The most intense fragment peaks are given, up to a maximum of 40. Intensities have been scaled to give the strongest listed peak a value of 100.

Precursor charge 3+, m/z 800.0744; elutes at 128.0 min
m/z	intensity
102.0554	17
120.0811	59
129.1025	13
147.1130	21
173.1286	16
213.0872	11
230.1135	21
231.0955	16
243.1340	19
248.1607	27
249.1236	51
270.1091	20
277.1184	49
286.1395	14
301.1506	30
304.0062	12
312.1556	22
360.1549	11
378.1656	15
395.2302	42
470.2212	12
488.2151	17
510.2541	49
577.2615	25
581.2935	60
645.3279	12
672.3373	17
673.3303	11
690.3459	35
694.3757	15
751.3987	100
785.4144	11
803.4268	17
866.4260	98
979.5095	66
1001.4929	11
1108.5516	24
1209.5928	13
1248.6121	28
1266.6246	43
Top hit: FETQALLESLGTELDGLADFTK
Match probability: 99%
Close rivals: none close
Mods: none | Elemental formula: C107H168N24O38 | Calculated mass: 2397.1951 Da | Precursor error: +2.6 ppm | Bond coverage: 17 of 21 | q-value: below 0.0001 | Protein match: Gamma-glutamyl phosphate reductase (proA, A0AAI8QHW0) | Species: Helicobacter cinaedi
Fragment ions: 147.1130 y1 | 248.1607 y2 | 395.2302 y3 | 510.2541 y4 | 581.2935 y5 | 694.3757 y6 | 751.3987 y7 | 866.4260 y8 | 979.5095 y9 | 1108.5516 y10 | 1209.5928 y11 | 1266.6246 y12 | 277.1184 b2 | 378.1656 b3 | 577.2615 b5 | 690.3459 b6 | 803.4268 b7 | 129.1025 y1-H2O | 1248.6121 y12-H2O | 360.1549 b3-H2O | 488.2151 b4-H2O | 672.3373 b6-H2O | 785.4144 b7-H2O | 1001.4929 b9-H2O | 249.1236 a2 | 213.0872 internal ET-H2O | 230.1135 internal TQ | 231.0955 internal ET | 243.1340 internal LE | 286.1395 internal LDG | 301.1506 internal TQA | 102.0554 imm E | 120.0811 imm F

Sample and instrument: Organism of origin: Helicobacter cinaedi CCUG 18818 = ATCC BAA-847. Bacterial cells lysed in SDS/urea, reduced with DTT, alkylated with iodoacetamide, trypsin digested, StageTip desalted; nanoLC on 50 cm C18 column, Q Exactive HF-X DDA top-15 HCD; Mascot and X! Tandem search. Sample details: strain: ATCC BAA-847. Proteins were cut into peptides with trypsin.